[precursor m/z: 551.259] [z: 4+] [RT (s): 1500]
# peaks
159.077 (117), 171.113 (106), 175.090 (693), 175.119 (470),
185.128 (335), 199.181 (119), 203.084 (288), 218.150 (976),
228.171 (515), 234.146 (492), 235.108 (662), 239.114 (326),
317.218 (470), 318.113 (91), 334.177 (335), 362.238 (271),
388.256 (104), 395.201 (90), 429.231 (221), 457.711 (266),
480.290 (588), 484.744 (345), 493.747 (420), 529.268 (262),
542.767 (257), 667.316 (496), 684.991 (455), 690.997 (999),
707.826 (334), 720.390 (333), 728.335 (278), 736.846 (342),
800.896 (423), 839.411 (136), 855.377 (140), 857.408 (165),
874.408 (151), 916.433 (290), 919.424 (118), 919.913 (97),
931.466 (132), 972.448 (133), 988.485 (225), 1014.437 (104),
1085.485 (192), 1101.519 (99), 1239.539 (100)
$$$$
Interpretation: MADFHKEELDEHDKDKSK (confidence 0.99)
Modifications: none; Molecular formula: C93H144N26O34S; Share of listed intensity explained: 40%; Backbone bonds with an ion: 11 of 17; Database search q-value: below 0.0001; Source protein: Thyroid hormone receptor-associated protein 3 (Thrap3, Q569Z6); Location: 419-436; Organism: Mus musculus; Stretches of unproven order: F4-H5, E7-L9, D13-D15, S17-K18
Fragment assignments:
- y17+++, 690.997
- a2, 175.090
- y16+++, 667.316
- y2, 234.146
- y13++, 800.896
- y8++, 493.747
- y8-H2O++, 484.744
- y12++, 736.846
- y6, 720.390
- b2, 203.084
- y12-NH3++, 728.335
- y3, 362.238
- y7++, 429.231
- b9, 1101.519
- b3, 318.113

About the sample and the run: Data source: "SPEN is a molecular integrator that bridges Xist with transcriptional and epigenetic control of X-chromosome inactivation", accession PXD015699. The biological source of the sample is Mus musculus. Conditions of this sample: material: nuclear extract; extract: GFP-trap immunoprecipitate. The digestion used trypsin. MS2 spectra: HCD, acquired on Q Exactive HF-X.